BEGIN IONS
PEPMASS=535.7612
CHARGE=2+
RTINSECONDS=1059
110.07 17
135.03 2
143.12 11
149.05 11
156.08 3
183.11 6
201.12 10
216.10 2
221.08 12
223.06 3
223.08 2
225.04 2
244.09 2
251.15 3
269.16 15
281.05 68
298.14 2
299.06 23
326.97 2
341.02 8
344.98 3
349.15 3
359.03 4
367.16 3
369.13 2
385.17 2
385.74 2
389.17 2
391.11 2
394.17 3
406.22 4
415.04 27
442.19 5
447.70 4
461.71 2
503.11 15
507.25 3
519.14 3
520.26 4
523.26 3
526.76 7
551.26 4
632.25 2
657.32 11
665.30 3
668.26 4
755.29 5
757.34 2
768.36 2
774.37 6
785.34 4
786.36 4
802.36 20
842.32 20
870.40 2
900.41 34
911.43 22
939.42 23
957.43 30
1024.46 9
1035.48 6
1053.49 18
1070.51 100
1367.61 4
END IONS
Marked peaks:
ion	m/z
y2	269.16
y3	406.22
y4	520.26
y5	657.32
y6	786.36
y7	900.41
y8(2+)	507.25
b5	551.26
b6	665.30
b7	802.36
b8	939.42
y2-H2O	251.15
y6-H2O	768.36
y6-NH3(2+)	385.17
y7-NH3(2+)	442.19
b7-NH3	785.34
a2	143.12
a5	523.26
a7	774.37
a8	911.43
precursor-H2O(2+)	526.76
precursor	1070.51
internal-HNH	389.17
H immonium	110.07
Assignment: GLNEHNHHL (99%)
Elemental formula: C45H67N17O14 | Calculated monoisotopic mass: 1069.5053 Da | Precursor error: +2.3 ppm | Explained intensity: 48% | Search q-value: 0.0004 | Protein's organism: Homo sapiens | Measured neutral mass: 1069.508 Da | Residues the ladder does not order: none

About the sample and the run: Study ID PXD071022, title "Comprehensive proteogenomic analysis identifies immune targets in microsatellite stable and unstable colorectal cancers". The sample comes from Homo sapiens. Conditions of this sample: material: primary tumor tissue (colon); clinical group: colorectal adenocarcinoma; extract: HLA class I peptides (W6/32 immunoprecipitation). A protease was not used on the sample before the peptides were measured. MS/MS acquired on Orbitrap Ascend.